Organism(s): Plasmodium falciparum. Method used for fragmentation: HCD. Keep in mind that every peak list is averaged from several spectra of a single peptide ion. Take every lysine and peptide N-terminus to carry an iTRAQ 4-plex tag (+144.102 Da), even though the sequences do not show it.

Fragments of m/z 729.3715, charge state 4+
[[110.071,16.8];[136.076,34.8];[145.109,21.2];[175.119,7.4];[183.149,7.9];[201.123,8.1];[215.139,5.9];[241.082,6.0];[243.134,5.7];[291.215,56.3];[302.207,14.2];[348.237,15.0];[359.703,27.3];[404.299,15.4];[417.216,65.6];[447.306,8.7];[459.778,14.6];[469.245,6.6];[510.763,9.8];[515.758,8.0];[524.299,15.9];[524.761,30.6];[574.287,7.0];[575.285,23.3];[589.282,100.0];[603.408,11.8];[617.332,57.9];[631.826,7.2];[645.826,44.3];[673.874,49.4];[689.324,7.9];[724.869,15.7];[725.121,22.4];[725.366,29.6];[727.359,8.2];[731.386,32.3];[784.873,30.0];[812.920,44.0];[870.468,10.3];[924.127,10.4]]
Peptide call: EGKDDSQELYDIGEESLDRVGK [99%]
Molecular formula: C115[13C]9H200N31[15N]3O46
Matched intensity: 85%
Fragment assignments: immonium Y = 136.076 | cleaved tag = 145.109 | int. SL = 201.123 | int. EL-CO = 215.139 | int. EL = 243.134 | y1 = 291.215 | y4^2 = 302.207 | y2 = 348.237 | b4^2 = 359.703 | b5^2 = 417.216 | y3 = 447.306 | y7^2 = 459.778 | b7-H2O^2 = 515.758 | y8^2 = 524.299 | b7^2 = 524.761 | b8^2 = 589.282 | y4 = 603.408 | y10^2 = 617.332 | b9^2 = 645.826 | y11^2 = 673.874 | prec-H2O^4 = 724.869 | prec-NH3^4 = 725.121 | prec-NH3^4+i = 725.366 | b10^2 = 727.359 | y12^2 = 731.386 | b11^2 = 784.873 | y13^2 = 812.920